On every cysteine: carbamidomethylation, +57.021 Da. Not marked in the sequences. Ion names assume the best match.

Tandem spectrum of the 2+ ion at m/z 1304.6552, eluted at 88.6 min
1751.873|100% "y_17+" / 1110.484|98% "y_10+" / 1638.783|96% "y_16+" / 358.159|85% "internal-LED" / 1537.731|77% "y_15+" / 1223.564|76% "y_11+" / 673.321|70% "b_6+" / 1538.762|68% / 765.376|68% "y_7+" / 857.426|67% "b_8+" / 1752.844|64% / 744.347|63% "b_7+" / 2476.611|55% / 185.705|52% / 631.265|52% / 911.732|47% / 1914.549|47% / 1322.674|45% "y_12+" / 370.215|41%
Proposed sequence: AMLEDIAILTGGTVISEETGMSLEK
Match confidence: 90%
Modifications: none
Molecular formula: C111H190N26O41S2
Explained intensity: 66%
Bond coverage: 9 of 24
From protein: Chaperonin GroEL (groL, A0A2T5CXS4)
Taxon: Alcaligenes xylosoxydans
Neutral mass: 2607.296 Da

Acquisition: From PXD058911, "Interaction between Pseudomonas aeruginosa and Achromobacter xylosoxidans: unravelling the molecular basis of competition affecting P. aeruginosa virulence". The study's record names Pseudomonas aeruginosa and Achromobacter xylosoxidans. The protein sample was treated with trypsin for digestion. Which instrument? Q Exactive HF.